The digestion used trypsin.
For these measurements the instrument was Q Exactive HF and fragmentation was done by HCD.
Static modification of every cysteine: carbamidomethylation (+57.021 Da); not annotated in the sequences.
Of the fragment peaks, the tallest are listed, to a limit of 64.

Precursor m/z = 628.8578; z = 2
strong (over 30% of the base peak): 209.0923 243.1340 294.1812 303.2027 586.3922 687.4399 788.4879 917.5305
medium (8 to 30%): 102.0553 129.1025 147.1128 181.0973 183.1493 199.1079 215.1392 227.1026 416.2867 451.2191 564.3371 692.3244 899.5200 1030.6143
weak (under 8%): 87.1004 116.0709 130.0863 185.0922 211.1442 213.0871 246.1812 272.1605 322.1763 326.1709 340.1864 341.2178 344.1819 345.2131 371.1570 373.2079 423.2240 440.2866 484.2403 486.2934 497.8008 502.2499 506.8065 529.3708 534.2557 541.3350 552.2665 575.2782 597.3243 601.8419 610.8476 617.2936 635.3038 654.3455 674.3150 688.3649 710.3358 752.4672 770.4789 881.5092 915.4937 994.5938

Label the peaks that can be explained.
147.1128 -> y1 +K; 246.1812 -> y2 +V; 303.2027 -> y3 +G; 416.2867 -> y4 +I; 529.3708 -> y5 +L; 586.3922 -> y6 +G; 687.4399 -> y7 +T; 788.4879 -> y8 +T; 917.5305 -> y9 +E; 1030.6143 -> y10 +I; 564.3371 -> y11++ +P; 227.1026 -> b2 +EP; 340.1864 -> b3 +I; 129.1025 -> y1-H2O; 130.0863 -> y1-NH3; 770.4789 -> y8-H2O; 899.5200 -> y9-H2O; 506.8065 -> y10-H2O++; 209.0923 -> b2-H2O; 322.1763 -> b3-H2O; 451.2191 -> b4-H2O; 552.2665 -> b5-H2O; 710.3358 -> b7-H2O; 102.0553 -> a1; 199.1079 -> a2; 183.1493 -> internal-PI-CO; 211.1442 -> internal-PI; 215.1392 -> internal-IE-CO; 243.1340 -> internal-IE; 272.1605 -> internal-TGL; 326.1709 -> internal-IET-H2O; 341.2178 -> internal-GLIG; 344.1819 -> internal-IET; 373.2079 -> internal-TTGL

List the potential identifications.
EPIETTGLIGVK (prob. 0.99)

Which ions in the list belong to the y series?
y1, y2, y3, y4, y5, y6, y7, y8, y9, y10 and y11.

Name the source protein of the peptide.
Allophycocyanin subunit alpha-B (apcD, P72870), residues 102 to 113.